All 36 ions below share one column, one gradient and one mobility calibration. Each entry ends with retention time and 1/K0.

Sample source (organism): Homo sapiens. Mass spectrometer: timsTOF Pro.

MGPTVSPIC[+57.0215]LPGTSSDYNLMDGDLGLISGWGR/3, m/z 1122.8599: 105.8 min, 1/K0 1.111
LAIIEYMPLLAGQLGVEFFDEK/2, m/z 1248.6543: 113.1 min, 1/K0 1.339
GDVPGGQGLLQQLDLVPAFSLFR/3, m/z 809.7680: 109.9 min, 1/K0 1.047
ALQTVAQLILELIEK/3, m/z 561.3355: 114.3 min, 1/K0 0.847
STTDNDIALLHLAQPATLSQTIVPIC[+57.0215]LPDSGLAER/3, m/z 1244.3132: 102.1 min, 1/K0 1.168
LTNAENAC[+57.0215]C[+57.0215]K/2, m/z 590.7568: 13.0 min, 1/K0 0.887
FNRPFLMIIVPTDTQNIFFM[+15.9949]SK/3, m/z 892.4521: 101.0 min, 1/K0 1.016
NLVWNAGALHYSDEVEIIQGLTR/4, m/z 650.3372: 90.5 min, 1/K0 0.929
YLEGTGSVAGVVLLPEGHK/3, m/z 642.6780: 64.6 min, 1/K0 0.972
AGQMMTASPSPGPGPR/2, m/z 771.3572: 33.7 min, 1/K0 1.017
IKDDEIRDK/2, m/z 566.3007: 9.0 min, 1/K0 0.882
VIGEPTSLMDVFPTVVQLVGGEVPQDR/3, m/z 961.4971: 110.5 min, 1/K0 1.008
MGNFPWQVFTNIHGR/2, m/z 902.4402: 78.6 min, 1/K0 1.139
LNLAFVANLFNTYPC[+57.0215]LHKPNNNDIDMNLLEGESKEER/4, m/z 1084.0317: 96.1 min, 1/K0 1.172
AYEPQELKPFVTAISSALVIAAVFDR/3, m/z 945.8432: 113.0 min, 1/K0 1.058
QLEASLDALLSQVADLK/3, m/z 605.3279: 104.7 min, 1/K0 0.915
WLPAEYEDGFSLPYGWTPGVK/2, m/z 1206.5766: 96.3 min, 1/K0 1.272
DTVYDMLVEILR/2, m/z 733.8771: 111.0 min, 1/K0 1.046
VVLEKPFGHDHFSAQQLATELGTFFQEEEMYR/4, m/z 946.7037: 96.1 min, 1/K0 0.994
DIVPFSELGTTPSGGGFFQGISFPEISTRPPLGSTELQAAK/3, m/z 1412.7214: 104.7 min, 1/K0 1.229
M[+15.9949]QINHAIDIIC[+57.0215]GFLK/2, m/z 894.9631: 82.7 min, 1/K0 1.141
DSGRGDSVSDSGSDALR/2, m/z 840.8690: 25.0 min, 1/K0 1.048
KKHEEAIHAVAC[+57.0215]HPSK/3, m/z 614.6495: 3.5 min, 1/K0 0.862
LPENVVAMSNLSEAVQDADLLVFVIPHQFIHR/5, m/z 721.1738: 110.5 min, 1/K0 0.950
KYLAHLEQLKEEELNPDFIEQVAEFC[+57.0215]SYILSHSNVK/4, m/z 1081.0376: 100.3 min, 1/K0 1.199
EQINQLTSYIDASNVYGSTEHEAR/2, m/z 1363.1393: 66.4 min, 1/K0 1.351
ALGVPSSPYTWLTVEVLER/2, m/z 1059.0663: 102.1 min, 1/K0 1.235
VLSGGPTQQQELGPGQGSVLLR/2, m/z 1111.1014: 59.1 min, 1/K0 1.251
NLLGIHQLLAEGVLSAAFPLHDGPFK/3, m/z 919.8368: 101.8 min, 1/K0 1.179
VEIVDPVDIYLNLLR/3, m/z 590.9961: 108.8 min, 1/K0 0.879
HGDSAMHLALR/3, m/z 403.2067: 27.1 min, 1/K0 0.763
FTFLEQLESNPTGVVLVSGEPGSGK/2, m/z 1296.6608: 94.8 min, 1/K0 1.335
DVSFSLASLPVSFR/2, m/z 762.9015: 95.0 min, 1/K0 1.022
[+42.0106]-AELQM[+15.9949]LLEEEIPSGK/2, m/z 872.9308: 103.3 min, 1/K0 1.119
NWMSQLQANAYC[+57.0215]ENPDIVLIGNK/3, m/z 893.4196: 87.8 min, 1/K0 1.031
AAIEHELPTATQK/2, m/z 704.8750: 30.5 min, 1/K0 1.006